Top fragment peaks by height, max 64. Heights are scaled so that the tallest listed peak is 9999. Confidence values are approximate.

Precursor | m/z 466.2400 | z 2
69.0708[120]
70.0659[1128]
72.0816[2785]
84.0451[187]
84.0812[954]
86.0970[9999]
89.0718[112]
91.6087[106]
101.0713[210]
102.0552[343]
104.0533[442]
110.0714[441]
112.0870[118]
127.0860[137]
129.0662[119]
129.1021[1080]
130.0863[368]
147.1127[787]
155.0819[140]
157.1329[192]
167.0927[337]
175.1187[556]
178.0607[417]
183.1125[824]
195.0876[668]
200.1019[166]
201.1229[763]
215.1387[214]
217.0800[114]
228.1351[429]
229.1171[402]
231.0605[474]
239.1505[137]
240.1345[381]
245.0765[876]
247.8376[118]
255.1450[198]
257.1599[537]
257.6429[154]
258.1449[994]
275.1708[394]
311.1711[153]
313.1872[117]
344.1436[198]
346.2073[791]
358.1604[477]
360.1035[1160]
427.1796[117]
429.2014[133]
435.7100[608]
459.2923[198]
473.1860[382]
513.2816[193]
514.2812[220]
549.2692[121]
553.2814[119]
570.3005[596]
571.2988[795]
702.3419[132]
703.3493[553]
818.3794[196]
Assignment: LDDEIAQK
Assignment confidence: 99%
Precursor mass error: -0.4 ppm; Backbone bonds with an ion: 7 of 7; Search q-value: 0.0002
Peak annotations:
* 147.1127 = y1
* 275.1708 = y2
* 346.2073 = y3
* 459.2923 = y4
* 818.3794 = y7
* 229.1171 = b2
* 344.1436 = b3
* 473.1860 = b4
* 129.1021 = y1-H2O
* 130.0863 = y1-NH3
* 257.1599 = y2-H2O
* 258.1449 = y2-NH3
* 201.1229 = a2
* 200.1019 = internal-AQ
* 217.0800 = internal-DE-CO
* 231.0605 = internal-DD
* 245.0765 = internal-DE
* 313.1872 = internal-IAQ
* 358.1604 = internal-DEI
* 360.1035 = internal-DDE
* 84.0451 = immonium E-H2O
* 84.0812 = immonium K-NH3
* 86.0970 = immonium L/I
* 101.0713 = immonium Q
* 102.0552 = immonium E

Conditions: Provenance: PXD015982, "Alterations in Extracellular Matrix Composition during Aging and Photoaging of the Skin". Taxonomy: Homo sapiens. Sample conditions: material: skin, forearm (sun-exposed). Digested with trypsin. The instrument used was LTQ Orbitrap Velos.